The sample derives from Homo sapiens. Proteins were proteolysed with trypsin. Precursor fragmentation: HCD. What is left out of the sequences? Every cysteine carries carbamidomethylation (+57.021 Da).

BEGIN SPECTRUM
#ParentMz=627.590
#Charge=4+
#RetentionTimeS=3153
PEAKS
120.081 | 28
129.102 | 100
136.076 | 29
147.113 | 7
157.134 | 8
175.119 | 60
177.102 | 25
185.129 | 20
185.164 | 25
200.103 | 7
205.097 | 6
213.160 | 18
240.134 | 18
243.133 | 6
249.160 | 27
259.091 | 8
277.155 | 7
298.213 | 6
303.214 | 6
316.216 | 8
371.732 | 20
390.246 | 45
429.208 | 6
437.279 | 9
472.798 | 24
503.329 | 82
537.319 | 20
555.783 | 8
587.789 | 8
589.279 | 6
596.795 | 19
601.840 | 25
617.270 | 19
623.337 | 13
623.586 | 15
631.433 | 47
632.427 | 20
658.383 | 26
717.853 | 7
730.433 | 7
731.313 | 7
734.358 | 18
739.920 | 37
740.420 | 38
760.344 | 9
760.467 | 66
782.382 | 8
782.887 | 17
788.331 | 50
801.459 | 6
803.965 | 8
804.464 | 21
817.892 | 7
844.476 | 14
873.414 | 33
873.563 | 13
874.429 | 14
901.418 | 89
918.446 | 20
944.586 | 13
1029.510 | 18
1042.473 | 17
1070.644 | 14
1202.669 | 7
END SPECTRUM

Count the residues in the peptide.
21 residues.

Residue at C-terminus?
Arginine, written R.

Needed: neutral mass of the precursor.
2506.331 Da, the result of (m/z minus 1.00728) times 4.

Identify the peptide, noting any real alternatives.
AMREENGLKYIEEAIEKLSKR
P(correct): 0.99
Not ruled out: nothing close

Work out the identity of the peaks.
y1 at 175.119 | y2 at 303.214 | y3 at 390.246 | y4 at 503.329 | y5 at 631.433 | y5²⁺ at 316.216 | y6 at 760.467 | y7²⁺ at 437.279 | y8 at 944.586 | y8²⁺ at 472.798 | y9²⁺ at 537.319 | y10 at 1202.669 | y10²⁺ at 601.840 | y11²⁺ at 658.383 | y12²⁺ at 739.920 | y13²⁺ at 803.965 | b5 at 617.270 | b6 at 731.313 | b7 at 788.331 | b8 at 901.418 | b9 at 1029.510 | b10²⁺ at 596.795 | b12²⁺ at 717.853 | b13²⁺ at 782.382 | b14²⁺ at 817.892 | b15²⁺ at 874.429 | y6-H2O²⁺ at 371.732 | b10-H2O²⁺ at 587.789 | a5 at 589.279 | a7 at 760.344 | precursor-NH3⁴⁺ at 623.337 | int. AI-CO at 157.134 | int. AI at 185.129 | int. IE at 243.133 | int. YI-CO at 249.160 | int. EE at 259.091 | int. YI at 277.155 | imm Y at 136.076 | precursor-NH3⁴⁺ M+1 at 623.586 | y12²⁺ M+1 at 740.420